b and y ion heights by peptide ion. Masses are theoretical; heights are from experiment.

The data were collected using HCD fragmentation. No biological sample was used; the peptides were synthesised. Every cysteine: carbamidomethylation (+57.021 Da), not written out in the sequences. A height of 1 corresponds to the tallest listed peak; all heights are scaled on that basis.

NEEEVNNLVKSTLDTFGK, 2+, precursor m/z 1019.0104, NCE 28
```text
147.11=0.09 y1+
204.13=0.56 y2+
244.09=0.44 b2+
351.20=0.47 y3+
373.14=0.34 b3+
452.25=0.94 y4+
502.18=0.66 b4+
567.28=0.38 y5+
601.25=0.31 b5+
680.36=0.19 y6+
715.29=0.16 b6+
718.89=0.16 y13++
768.43=0.28 y14++
781.41=0.25 y7+
793.39=0.09 b14++
829.33=0.16 b7+
832.95=0.38 y15++
843.91=0.09 b15++
868.44=0.78 y8+
897.47=0.56 y16++
942.42=0.41 b8+
945.96=0.03 b17++
961.99=0.19 y17++
996.54=1.00 y9+
1041.48=0.25 b9+
1095.60=0.59 y10+
1208.69=0.28 y11+
1256.61=0.03 b11+
1322.73=0.22 y12+
1436.77=0.34 y13+
1470.74=0.06 b13+
1535.84=0.12 y14+
1585.77=0.28 b14+
1664.89=0.06 y15+
```

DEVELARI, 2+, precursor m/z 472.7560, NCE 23
```text
132.10=0.02 y1+
245.08=0.98 b2+
288.20=0.06 y2+
344.15=0.22 b3+
350.72=0.21 y6++
359.24=0.23 y3+
407.21=0.04 b7++
472.32=0.51 y4+
473.19=0.11 b4+
586.27=0.02 b5+
601.37=1.00 y5+
700.44=0.78 y6+
813.41=0.03 b7+
```

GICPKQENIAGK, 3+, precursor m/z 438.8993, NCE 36
```text
147.11=0.47 y1+
171.11=0.23 b2+
204.13=1.00 y2+
275.17=0.85 y3+
331.14=0.07 b3+
388.26=0.16 y4+
444.25=0.14 y8++
492.78=0.17 y9++
502.30=0.16 y5+
556.28=0.02 b10++
572.79=0.11 y10++
631.34=0.17 y6+
684.35=0.11 b6+
759.40=0.32 y7+
887.49=0.21 y8+
984.55=0.03 y9+
```

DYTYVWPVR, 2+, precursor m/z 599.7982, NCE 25
```text
175.12=0.05 y1+
274.19=0.01 y2+
279.10=0.33 b2+
328.70=0.02 y5++
371.24=0.40 y3+
380.15=0.32 b3+
410.23=0.02 y6++
460.75=0.08 y7++
543.21=0.12 b4+
557.32=1.00 y4+
642.28=0.12 b5+
656.39=0.68 y5+
819.45=0.53 y6+
828.36=0.03 b6+
920.50=0.49 y7+
```

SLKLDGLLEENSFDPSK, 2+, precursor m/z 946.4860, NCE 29
```text
147.11=0.10 y1+
201.12=0.07 b2+
234.14=0.10 y2+
329.22=0.10 b3+
331.20=1.00 y3+
442.30=0.40 b4+
446.22=0.17 y4+
557.33=0.30 b5+
593.29=0.07 y5+
614.35=0.07 b6+
680.33=0.10 y6+
727.43=0.17 b7+
794.37=0.13 y7+
840.52=0.10 b8+
846.43=0.53 y15++
902.97=0.03 y16++
923.41=0.17 y8+
969.56=0.07 b9+
1052.45=0.30 y9+
1098.60=0.07 b10+
1165.54=0.43 y10+
1212.65=0.03 b11+
1278.62=0.10 y11+
1335.64=0.43 y12+
1450.67=0.47 y13+
1561.77=0.33 b14+
1563.75=0.37 y14+
1691.85=0.03 y15+
```

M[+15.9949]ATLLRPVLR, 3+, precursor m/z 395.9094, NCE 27
```text
175.12=0.10 y1+
219.08=0.07 b2+
242.67=0.05 y4++
288.20=0.03 y2+
320.72=0.12 y5++
377.26=0.43 y6++
387.27=0.02 y3+
433.80=0.38 y7++
484.32=1.00 y4+
519.84=0.51 y9++
```

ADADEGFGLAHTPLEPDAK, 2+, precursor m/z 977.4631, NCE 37
```text
147.11=0.23 y1+
187.07=0.37 b2+
218.15=0.79 y2+
258.11=0.11 b3+
333.18=0.15 y3+
373.14=0.17 b4+
430.23=1.00 y4+
502.18=0.05 b5+
504.26=0.02 y9++
559.20=0.03 b6+
672.36=0.02 y6+
706.27=0.02 b7+
763.29=0.03 b8+
769.41=0.51 y7+
870.46=0.13 y8+
876.37=0.04 b9+
947.41=0.02 b10+
1007.52=0.09 y9+
1078.55=0.06 y10+
1084.47=0.09 b11+
1185.52=0.07 b12+
1191.64=0.02 y11+
1248.66=0.04 y12+
1452.75=0.03 y14+
1524.70=0.02 b15+
```

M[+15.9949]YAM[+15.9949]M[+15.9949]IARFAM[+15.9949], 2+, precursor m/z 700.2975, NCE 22
```text
166.05=0.66 y1+
237.09=0.31 y2+
311.11=0.62 b2+
382.14=0.58 b3+
384.16=0.50 y3+
508.72=0.38 b8++
529.18=0.34 b4+
540.26=0.77 y4+
545.25=0.36 y9++
611.30=0.93 y5+
724.38=0.46 y6+
789.30=0.39 b6+
860.34=0.30 b7+
871.42=0.39 y7+
1016.44=0.44 b8+
1018.45=0.86 y8+
1089.49=1.00 y9+
1234.54=0.47 b10+
```

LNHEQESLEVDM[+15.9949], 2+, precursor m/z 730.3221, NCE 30
```text
166.05=0.51 y1+
281.08=1.00 y2+
365.19=0.07 b3+
380.15=0.20 y3+
419.69=0.02 b7++
476.23=0.03 b8++
494.24=0.12 b4+
509.19=0.04 y4+
540.75=0.04 b9++
622.29=0.12 b5+
751.34=0.17 b6+
838.37=0.14 b7+
951.45=0.14 b8+
1080.50=0.40 b9+
1179.56=0.15 b10+
1294.59=0.07 b11+
```

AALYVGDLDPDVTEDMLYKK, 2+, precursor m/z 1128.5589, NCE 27
```text
147.11=0.02 y1+
256.17=0.29 b3+
275.21=0.05 y2+
419.23=0.38 b4+
438.27=0.06 y3+
518.30=0.28 b5+
551.36=0.04 y4+
575.32=0.05 b6+
669.83=0.07 y11++
682.40=0.10 y5+
690.35=0.18 b7+
727.35=0.02 y12++
797.42=0.06 y6+
803.43=0.13 b8+
869.91=0.12 y15++
918.46=0.29 b9+
919.45=0.25 y16++
926.47=0.04 y7+
1000.98=0.25 y17++
1027.51=0.11 y8+
1057.52=0.10 y18++
1126.58=0.10 y9+
1338.66=1.00 y11+
1453.69=0.31 y12+
1566.77=0.14 y13+
1574.72=0.02 b15+
1681.80=0.06 y14+
1738.82=0.43 y15+
1837.89=0.11 y16+
```

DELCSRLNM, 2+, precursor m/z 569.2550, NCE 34
```text
150.06=0.12 y1+
245.08=0.88 b2+
264.10=0.06 y2+
358.16=0.09 b3+
390.68=0.03 y6++
447.22=0.05 y7++
533.29=0.07 y4+
620.32=0.50 y5+
761.32=0.09 b6+
780.35=1.00 y6+
874.41=0.06 b7+
893.43=0.55 y7+
988.45=0.06 b8+
```

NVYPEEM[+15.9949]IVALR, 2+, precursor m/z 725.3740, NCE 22
```text
175.12=0.03 y1+
214.12=0.57 b2+
288.20=0.02 y2+
359.24=0.06 y3+
377.18=0.54 b3+
458.31=0.03 y4+
537.29=0.49 y9++
571.39=0.01 y5+
618.82=1.00 y10++
718.43=0.02 y6+
847.47=0.02 y7+
976.51=0.02 y8+
1073.57=0.97 y9+
1091.51=0.01 b9+
1236.63=0.24 y10+
```

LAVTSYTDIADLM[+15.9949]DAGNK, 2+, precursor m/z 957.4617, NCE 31
```text
147.11=0.15 y1+
185.13=1.00 b2+
261.16=0.08 y2+
284.20=0.37 b3+
318.18=0.25 y3+
385.24=0.27 b4+
389.21=0.40 y4+
472.28=0.08 b5+
504.24=0.33 y5+
635.34=0.07 b6+
651.28=0.28 y6+
764.36=0.42 y7+
851.41=0.12 b8+
879.39=0.47 y8+
950.42=0.73 y9+
1063.51=0.35 y10+
1178.54=0.38 y11+
1279.58=0.63 y12+
1442.65=0.32 y13+
1529.68=0.32 y14+
1630.73=0.17 y15+
```

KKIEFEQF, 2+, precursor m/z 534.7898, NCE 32
```text
166.09=1.00 y1+
257.20=0.17 b2+
294.14=0.10 y2+
370.28=0.14 b3+
388.22=0.15 b6++
452.25=0.07 b7++
499.32=0.17 b4+
646.39=0.19 b5+
775.43=0.44 b6+
903.49=0.19 b7+
940.48=0.08 y7+
```